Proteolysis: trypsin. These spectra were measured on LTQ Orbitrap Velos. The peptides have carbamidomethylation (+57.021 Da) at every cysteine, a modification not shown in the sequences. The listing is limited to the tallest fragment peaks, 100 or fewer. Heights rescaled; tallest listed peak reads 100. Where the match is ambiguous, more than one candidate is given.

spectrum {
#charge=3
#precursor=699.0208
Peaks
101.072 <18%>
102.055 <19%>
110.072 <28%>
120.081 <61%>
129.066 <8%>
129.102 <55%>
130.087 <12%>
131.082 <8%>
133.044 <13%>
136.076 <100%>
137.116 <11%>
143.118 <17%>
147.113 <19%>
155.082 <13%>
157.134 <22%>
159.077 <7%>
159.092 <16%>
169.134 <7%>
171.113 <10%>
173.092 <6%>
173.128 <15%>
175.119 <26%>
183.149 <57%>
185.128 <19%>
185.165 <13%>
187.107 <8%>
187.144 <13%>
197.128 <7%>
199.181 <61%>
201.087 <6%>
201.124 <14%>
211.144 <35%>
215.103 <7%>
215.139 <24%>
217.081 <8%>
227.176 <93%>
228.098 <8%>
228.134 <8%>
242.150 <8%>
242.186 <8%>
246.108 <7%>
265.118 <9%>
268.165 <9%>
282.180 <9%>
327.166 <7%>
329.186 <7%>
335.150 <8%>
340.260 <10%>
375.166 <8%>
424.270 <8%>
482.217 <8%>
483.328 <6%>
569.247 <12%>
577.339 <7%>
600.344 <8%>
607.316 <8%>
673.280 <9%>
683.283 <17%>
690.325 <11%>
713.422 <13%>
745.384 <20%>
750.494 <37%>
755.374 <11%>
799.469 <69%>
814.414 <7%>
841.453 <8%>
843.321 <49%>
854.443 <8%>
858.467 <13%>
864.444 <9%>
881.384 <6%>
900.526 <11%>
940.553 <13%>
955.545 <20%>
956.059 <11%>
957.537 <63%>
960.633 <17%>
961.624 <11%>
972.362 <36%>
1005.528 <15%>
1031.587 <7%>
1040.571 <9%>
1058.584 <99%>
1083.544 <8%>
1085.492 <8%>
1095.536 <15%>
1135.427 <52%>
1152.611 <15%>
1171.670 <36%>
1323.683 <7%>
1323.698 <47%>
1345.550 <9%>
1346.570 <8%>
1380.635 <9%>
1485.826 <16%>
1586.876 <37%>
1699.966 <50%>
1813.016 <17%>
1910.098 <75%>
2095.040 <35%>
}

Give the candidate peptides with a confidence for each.
1) LKIQPGLPIYECNSFCR (confident)

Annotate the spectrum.
101.072 [Q immonium], 102.055 [E immonium], 120.081 [F immonium], 133.044 [C(cam) immonium], 136.076 [Y immonium], 169.134 [b(3)-18(2+)], 175.119 [y(1)], 242.186 [b(2)], 268.165 [internal-PGL], 282.180 [b(5)-17(2+)], 335.150 [y(2)], 424.270 [b(8)(2+)], 482.217 [y(3)], 483.328 [b(4)], 569.247 [y(4)], 673.280 [y(10)(2+)], 683.283 [y(5)], 750.494 [b(7)], 843.321 [y(6)], 960.633 [b(9)], 972.362 [y(7)], 1135.427 [y(8)], 1345.550 [y(10)], 2095.040 [precursor]

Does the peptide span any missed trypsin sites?
1, located after K2.

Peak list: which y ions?
y1, y2, y3, y4, y5, y6, y7, y8 and y10.

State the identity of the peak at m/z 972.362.
m/z 972.362 corresponds to y(7), i.e. the last 7 residues (ECNSFCR), charge 1+.